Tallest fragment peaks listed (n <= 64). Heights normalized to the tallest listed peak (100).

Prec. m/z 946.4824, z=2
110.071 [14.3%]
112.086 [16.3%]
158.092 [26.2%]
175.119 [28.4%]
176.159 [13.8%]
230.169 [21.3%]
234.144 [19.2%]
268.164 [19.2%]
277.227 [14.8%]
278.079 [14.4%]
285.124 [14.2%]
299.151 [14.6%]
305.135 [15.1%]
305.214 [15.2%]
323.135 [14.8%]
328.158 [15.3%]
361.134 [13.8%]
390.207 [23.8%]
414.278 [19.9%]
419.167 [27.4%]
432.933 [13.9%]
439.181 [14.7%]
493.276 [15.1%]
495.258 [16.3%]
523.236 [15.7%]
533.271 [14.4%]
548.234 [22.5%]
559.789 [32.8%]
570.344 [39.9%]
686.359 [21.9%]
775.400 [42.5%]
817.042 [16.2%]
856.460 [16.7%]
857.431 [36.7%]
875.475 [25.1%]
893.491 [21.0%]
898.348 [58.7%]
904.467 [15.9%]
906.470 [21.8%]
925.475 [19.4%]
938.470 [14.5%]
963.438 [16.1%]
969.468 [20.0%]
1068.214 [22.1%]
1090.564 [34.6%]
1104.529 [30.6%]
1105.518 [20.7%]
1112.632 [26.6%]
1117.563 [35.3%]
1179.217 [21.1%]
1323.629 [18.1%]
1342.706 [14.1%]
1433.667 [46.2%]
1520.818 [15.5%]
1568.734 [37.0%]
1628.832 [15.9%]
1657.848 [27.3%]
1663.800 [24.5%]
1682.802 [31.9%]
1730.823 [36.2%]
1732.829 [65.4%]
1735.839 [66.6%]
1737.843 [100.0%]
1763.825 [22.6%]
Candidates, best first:
1. (tmtpro)-HQAFEAELSANQSR (90%)
Modified residues: a TMTpro tag on the N-terminus; Chemical formula: C74[13C]7H127N23[15N]2O27; Matched intensity: 20%; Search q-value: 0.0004; Protein: Spectrin alpha chain, non-erythrocytic 1 (SPTAN1, Q13813); Protein positions: 614-627; Species: Homo sapiens; Measured neutral mass: 1890.950 Da; Order taken from the database: H1-F4, E5-E7, L8-N11, Q12-S13
Annotation:
- 175.119: y1
- 390.207: y3
- 775.400: y7
- 1104.529: y10
- 1117.563: b7
- 158.092: y1-NH3
- 1433.667: y13-NH3
- 686.359: b10-NH3++
- 414.278: a1
- 110.071: immonium H
- 112.086: immonium R-NH3
- 305.214: tag ion

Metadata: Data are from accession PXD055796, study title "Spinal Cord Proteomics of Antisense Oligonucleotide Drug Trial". Material from Homo sapiens was analysed. Sample details: run type: fraction series; material: spinal cord tissue; extract: high-pH reversed-phase peptide fraction; fraction: 58. Digest: trypsin. The mass spectrometer used was Orbitrap Astral, with HCD as the fragmentation method.